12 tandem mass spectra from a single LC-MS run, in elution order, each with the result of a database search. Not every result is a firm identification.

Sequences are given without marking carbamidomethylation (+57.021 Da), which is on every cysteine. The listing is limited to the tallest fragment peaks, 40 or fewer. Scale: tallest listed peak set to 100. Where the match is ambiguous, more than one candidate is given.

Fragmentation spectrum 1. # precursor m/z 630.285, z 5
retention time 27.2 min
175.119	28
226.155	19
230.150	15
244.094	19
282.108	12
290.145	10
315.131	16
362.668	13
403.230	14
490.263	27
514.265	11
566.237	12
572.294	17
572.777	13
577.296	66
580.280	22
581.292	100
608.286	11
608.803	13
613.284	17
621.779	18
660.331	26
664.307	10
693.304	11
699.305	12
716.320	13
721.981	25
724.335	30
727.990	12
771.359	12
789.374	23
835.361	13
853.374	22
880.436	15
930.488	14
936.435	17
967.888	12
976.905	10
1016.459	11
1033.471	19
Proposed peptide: KTPEGRAS[Phospho]PALGSGHHDGSGDSLEM[Oxidation]SSLDR
Est. probability: 0.55
Alternatives: KTPEGRASPALGSGHHDGSGDS[Phospho]LEM[Oxidation]SSLDR, 0.10; KTPEGRASPALGSGHHDGS[Phospho]GDSLEM[Oxidation]SSLDR, 0.10; KTPEGRASPALGS[Phospho]GHHDGSGDSLEM[Oxidation]SSLDR, 0.10
The site of the modification is ambiguous.
Fragment assignments, taking the likeliest candidate:
y1	175.119
y2	290.145
y3	403.230
y4	490.263
y5	577.296
y6	724.335
y6^2+	362.668
y7	853.374
y11^2+	613.284
b2	230.150
b22^3+	727.990
y6-64	660.331
y7-64	789.374
y7-18	835.361

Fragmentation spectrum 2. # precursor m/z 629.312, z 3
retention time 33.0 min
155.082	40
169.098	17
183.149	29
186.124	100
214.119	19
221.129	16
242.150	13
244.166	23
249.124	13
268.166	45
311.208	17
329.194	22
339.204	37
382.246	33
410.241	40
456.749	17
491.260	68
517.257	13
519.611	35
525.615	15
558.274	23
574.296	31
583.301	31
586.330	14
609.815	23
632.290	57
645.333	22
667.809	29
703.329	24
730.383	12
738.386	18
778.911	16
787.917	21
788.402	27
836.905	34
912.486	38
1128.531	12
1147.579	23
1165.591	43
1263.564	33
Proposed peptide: NVPGLAAPSS[Phospho]PTQKEGPR
Est. probability: 0.85
Chemical formula: C77H129N24O29P
Cleavages seen: 7 of 17
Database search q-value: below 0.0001
From protein: Serine/threonine-protein phosphatase 6 regulatory subunit 2 (Ppp6r2, Q8R3Q2)
Fragment assignments:
y3	329.194
y5	586.330
y8	912.486
y8^2+	456.749
y11	1263.564
y11^2+	632.290
y12^2+	667.809
y13^2+	703.329
y16^2+	836.905
y16^3+	558.274
b2	214.119
y9-98^2+	491.260
y11-98	1165.591
y11-98^2+	583.301
y16-98^2+	787.917
b15-98^2+	730.383
a2	186.124
int(PG)	155.082
int(AP)	169.098
int(GLA)	242.150
int(PGL)	268.166
int(PGLA)	339.204
int(PGLAA)	410.241

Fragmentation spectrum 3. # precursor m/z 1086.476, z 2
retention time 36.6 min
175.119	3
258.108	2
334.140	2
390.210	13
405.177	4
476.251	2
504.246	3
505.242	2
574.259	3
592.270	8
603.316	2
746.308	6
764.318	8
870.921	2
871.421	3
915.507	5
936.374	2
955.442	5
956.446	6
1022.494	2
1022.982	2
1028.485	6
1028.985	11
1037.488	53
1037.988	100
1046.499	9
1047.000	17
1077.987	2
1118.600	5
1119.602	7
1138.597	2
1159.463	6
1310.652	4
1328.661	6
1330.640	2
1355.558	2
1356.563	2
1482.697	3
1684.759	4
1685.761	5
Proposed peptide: FGEAVVVGRPGS[Phospho]GDGDSDQSR
Est. probability: 0.99
Chemical formula: C85H135N28O37P
Cleavages seen: 11 of 20
From protein: Voltage-dependent R-type calcium channel subunit alpha-1E (Cacna1e, Q61290)
Fragment assignments:
y1	175.119
y3	390.210
y4	505.242
y5	592.270
y7	764.318
y9	936.374
b3	334.140
b4	405.177
b5	504.246
b6	603.316
b9	915.507
y5-18	574.259
y7-18	746.308
y12-98	1159.463
y18-98^2+	870.921
b12-98	1138.597
b14-98	1310.652
b16-98	1482.697
b18-98	1684.759
a5	476.251
prec-98^2+	1037.488
int(GEA)	258.108
y18-98^2+ 13C	871.421
prec-98^2+ 13C	1037.988
b18-98 13C	1685.761

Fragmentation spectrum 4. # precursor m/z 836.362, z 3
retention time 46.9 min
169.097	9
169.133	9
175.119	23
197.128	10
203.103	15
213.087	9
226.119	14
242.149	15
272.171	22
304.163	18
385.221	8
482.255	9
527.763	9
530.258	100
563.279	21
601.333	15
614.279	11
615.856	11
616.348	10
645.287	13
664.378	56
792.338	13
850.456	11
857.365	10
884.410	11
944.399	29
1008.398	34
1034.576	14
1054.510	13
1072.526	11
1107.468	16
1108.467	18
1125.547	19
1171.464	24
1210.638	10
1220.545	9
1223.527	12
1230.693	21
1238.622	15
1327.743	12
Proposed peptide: LQNLRAS[Phospho]CEALYSEM[Oxidation]DPEER
Est. probability: 0.90
Chemical formula: C99H160N29O41PS2
Cleavages seen: 8 of 19
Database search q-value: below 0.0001
From protein: Voltage-dependent N-type calcium channel subunit alpha-1B (Cacna1b, O55017)
Fragment assignments:
y1	175.119
y2	304.163
y4	530.258
y5	645.287
y8	1008.398
y9	1171.464
b2	242.149
b10	1223.527
y7-64	857.365
y8-64	944.399
y9-64	1107.468
y10-64	1220.545
b9-98	1054.510
b9-98^2+	527.763
b10-98	1125.547
b10-98^2+	563.279
int(DP)	213.087
y9-64 13C	1108.467

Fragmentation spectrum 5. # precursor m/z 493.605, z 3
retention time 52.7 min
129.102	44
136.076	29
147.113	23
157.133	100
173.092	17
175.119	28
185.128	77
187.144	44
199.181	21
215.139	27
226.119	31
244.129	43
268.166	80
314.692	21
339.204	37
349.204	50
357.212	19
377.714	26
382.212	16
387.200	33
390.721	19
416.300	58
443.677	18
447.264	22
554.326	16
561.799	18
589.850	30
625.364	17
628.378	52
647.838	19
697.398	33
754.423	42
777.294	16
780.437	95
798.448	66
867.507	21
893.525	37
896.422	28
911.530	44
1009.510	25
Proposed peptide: IAATILTS[Phospho]PDLRK
Est. probability: 0.99
Chemical formula: C62H112N17O22P
Cleavages seen: 7 of 12
From protein: Aspartate aminotransferase, mitochondrial (Got2, P05202)
Fragment assignments:
y1	147.113
y3	416.300
y5	628.378
y5^2+	314.692
y7	896.422
y8	1009.510
y9^2+	561.799
y11^2+	647.838
b2	185.128
b4	357.212
y1-18	129.102
y6-98	697.398
y6-98^2+	349.204
y7-98	798.448
y8-98	911.530
b4-18	339.204
a2	157.133
int(AT)	173.092
int(TI-28)	187.144
int(TI)	215.139
int(AAT-18)	226.119
int(AAT)	244.129

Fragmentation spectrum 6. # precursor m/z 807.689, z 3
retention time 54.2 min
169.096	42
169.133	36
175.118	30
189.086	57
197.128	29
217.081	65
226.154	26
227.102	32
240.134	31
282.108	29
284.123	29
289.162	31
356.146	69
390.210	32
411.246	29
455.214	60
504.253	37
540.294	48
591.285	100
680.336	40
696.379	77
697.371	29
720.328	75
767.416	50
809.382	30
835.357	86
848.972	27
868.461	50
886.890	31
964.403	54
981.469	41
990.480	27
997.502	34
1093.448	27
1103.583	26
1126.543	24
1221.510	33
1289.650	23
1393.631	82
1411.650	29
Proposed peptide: SEQPEEVLSS[Phospho]EEETAGVEHVR
Est. probability: 0.50
Alternatives: SEQPEEVLS[Phospho]SEEETAGVEHVR, 0.50
The site of the modification is ambiguous.
From protein: Receptor-type tyrosine-protein phosphatase N2 (Ptprn2, P80560)
Fragment assignments, taking the likeliest candidate:
y1	175.118
y3	411.246
y4	540.294
y6	696.379
y7	767.416
y8	868.461
y9	997.502
y10	1126.543
b2	217.081
y13-98	1411.650
a2	189.086
int(PEE)	356.146
int(PEEV)	455.214

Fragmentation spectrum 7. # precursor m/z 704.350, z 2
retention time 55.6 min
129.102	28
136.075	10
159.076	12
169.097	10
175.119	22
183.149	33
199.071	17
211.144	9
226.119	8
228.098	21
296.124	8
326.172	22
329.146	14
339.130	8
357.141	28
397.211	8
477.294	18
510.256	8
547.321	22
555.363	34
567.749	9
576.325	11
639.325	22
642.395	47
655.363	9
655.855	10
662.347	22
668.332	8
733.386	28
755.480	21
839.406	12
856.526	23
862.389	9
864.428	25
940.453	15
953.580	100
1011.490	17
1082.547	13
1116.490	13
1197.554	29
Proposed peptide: TGS[Phospho]EPTLSPALVR
Est. probability: 0.98
Chemical formula: C57H99N16O23P
Cleavages seen: 7 of 12
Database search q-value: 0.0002
From protein: Breast cancer anti-estrogen resistance protein 3 homolog (Bcar3, Q9QZK2)
Fragment assignments:
y1	175.119
y5	555.363
y6	642.395
y7	755.480
y8	856.526
y9	953.580
y9^2+	477.294
b2	159.076
y11-98^2+	576.325
b3-98	228.098
b4-98	357.141
b7-98	668.332
b11-18	1116.490
prec-98^2+	655.363
int(PA)	169.097

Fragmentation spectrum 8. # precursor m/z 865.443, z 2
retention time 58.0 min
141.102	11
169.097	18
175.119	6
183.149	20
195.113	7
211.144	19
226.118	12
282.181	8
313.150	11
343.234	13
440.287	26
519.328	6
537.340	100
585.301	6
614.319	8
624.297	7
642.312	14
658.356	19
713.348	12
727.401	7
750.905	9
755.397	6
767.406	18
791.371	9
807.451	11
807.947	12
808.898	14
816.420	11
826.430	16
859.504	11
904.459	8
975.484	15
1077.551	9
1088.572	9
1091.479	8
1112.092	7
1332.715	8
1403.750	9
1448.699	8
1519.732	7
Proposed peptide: LPAGSSELALSS[Phospho]PPPVK
Est. probability: 0.85
Alternatives: LPAGSSELALS[Phospho]SPPPVK, 0.15
The site of the modification is ambiguous.
Chemical formula: C74H125N18O27P
Cleavages seen: 10 of 16
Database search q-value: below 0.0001
From protein: Regulator of G-protein signaling 12 (Rgs12, Q8CGE9)
Fragment assignments, taking the likeliest candidate:
y3	343.234
y4	440.287
y5	537.340
y7	791.371
y8	904.459
y9	975.484
y10	1088.572
y14	1448.699
y15	1519.732
y16^2+	808.898
b2	211.144
b3	282.181
b7	642.312
b8	755.397
b9	826.430
b7-18	624.297
a2	183.149
a8	727.401
int(PA-28)	141.102
int(PA)	169.097
int(PP)	195.113
int(PAG)	226.118
int(PAGS)	313.150

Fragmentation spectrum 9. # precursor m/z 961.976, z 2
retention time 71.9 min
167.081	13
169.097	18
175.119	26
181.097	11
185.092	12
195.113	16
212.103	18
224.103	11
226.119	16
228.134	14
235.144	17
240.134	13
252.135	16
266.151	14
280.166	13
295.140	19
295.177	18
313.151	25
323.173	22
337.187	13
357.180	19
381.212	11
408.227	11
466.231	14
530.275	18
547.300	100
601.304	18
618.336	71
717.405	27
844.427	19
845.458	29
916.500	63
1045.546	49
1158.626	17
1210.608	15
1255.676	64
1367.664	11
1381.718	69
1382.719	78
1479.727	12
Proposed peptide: AASTLGS[Phospho]PLEAQVAPGFAR
Est. probability: 0.98
Chemical formula: C81H132N23O29P
Cleavages seen: 9 of 18
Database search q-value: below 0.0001
From protein: Brain-enriched guanylate kinase-associated protein (Begain, Q68EF6)
Fragment assignments:
y1	175.119
y5	547.300
y6	618.336
y7	717.405
y8	845.458
y9	916.500
y10	1045.546
y11	1158.626
y12	1255.676
y5-17	530.275
y6-17	601.304
y14-98	1381.718
b3-18	212.103
b4-18	313.151
int(AP)	169.097
int(APG)	226.119
int(QV)	228.134
y14-98 13C	1382.719

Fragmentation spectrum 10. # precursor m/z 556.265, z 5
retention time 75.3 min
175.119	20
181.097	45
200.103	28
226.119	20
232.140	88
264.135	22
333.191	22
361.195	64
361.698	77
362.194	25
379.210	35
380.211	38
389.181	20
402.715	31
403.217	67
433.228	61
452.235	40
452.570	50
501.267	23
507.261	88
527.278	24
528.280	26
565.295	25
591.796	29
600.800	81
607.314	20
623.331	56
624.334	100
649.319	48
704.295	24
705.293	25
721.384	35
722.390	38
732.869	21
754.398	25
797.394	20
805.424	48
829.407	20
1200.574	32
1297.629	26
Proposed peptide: GPAGAAAFLHEPPS[Phospho]PPPSFDHYLGHK
Est. probability: 0.60
Fragment assignments:
y6	754.398
y10	1200.574
y10^2+	600.800
y11	1297.629
y11^2+	649.319
b3	226.119
y10-18^2+	591.796
y15-98^2+	829.407

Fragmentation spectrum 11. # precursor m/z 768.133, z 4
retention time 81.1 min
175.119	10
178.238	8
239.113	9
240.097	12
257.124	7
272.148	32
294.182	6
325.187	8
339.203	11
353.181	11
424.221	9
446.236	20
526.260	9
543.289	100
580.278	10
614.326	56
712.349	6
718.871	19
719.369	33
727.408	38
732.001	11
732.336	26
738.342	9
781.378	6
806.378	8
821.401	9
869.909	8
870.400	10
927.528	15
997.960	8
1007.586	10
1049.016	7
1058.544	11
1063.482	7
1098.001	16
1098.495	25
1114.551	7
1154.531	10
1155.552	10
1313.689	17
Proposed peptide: QQIAMSAIVRS[Phospho]PEHQPSAMSLLAPPSSR
Est. probability: 0.55
Alternatives: QQIAMS[Phospho]AIVRSPEHQPSAMSLLAPPSSR, 0.30
The site of the modification is ambiguous.
From protein: Citron Rho-interacting kinase (Cit, P49025)
Fragment assignments, taking the likeliest candidate:
y1	175.119
y4	446.236
y5	543.289
y5^2+	272.148
y6	614.326
y7	727.408
y9	927.528
y13	1313.689
b2	257.124
y5-17	526.260
b2-18	239.113
b2-17	240.097
b3-17	353.181
b4-17	424.221
b7-18	712.349
b14-17^2+	806.378
b15-18^2+	869.909
b15-17^2+	870.400
b18-17^2+	997.960
b19-17^2+	1063.482

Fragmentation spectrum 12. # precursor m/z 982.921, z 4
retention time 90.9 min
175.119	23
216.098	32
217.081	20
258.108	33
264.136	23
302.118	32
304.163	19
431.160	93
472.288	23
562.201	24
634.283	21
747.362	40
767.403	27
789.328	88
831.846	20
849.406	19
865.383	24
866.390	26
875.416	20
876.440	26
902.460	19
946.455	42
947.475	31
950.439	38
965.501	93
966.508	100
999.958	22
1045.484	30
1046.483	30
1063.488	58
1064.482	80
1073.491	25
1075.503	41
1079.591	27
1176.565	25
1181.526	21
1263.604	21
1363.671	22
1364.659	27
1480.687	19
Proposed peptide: SQEDEEEISTS[Phospho]PGVSEFVSDAFDTCSLNQEDLRK
Est. probability: 0.30
Alternatives: SQEDEEEIS[Phospho]TSPGVSEFVSDAFDTCSLNQEDLRK, 0.10; SQEDEEEISTSPGVS[Phospho]EFVSDAFDTCSLNQEDLRK, 0.05; S[Phospho]QEDEEEISTSPGVSEFVSDAFDTCSLNQEDLRK, 0.05
The site of the modification is ambiguous.
Fragment assignments, taking the likeliest candidate:
y7	902.460
y11	1363.671
b2	216.098
y18-17^2+	1064.482

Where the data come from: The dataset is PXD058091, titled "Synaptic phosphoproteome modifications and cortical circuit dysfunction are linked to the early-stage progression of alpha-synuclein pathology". The sample was obtained from Mus musculus. Conditions of this sample: strain: C57; material: sensorimotor cortex homogenate; treatment: monomeric alpha-synuclein (control); time: 3 months post-injection; extract: phosphopeptide enrichment (PolyMAC). The digesting enzyme was trypsin. Mass spectrometer Orbitrap Fusion Lumos, fragmentation HCD.